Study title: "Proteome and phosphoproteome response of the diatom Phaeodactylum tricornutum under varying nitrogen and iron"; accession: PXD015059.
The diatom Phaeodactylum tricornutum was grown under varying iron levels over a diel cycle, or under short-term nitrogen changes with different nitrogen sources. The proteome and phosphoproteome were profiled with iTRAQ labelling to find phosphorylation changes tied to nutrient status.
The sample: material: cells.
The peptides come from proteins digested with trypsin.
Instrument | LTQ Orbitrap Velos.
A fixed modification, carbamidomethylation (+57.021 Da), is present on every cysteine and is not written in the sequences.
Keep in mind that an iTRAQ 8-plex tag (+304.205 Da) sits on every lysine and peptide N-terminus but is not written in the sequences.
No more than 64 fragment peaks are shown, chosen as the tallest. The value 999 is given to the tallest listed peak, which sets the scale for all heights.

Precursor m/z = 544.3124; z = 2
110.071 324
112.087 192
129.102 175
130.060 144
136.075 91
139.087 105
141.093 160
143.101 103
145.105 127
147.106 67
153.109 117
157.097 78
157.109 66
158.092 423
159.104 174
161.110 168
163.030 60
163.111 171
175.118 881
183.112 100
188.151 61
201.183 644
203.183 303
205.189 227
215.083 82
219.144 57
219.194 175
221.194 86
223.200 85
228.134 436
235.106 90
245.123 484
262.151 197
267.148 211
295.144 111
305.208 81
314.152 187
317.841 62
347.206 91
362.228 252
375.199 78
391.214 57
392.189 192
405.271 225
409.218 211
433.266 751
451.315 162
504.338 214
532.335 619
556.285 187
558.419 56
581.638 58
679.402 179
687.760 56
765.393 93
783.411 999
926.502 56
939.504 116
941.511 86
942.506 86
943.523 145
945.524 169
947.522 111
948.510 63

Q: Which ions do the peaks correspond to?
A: 175.118 (y1), 262.151 (y2), 409.218 (y3), 556.285 (y4), 362.228 (b1), 433.266 (b2), 532.335 (b3), 679.402 (b4), 157.109 (y1-18), 158.092 (y1-17), 245.123 (y2-17), 391.214 (y3-18), 392.189 (y3-17), 405.271 (a2), 504.338 (a3), 112.087 (immonium R-17), 305.208 (whole tag)

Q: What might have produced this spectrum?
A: GAVFFSR
Estimated probability: 99%
Runners-up: nothing close

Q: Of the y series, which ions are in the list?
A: y1, y2, y3 and y4.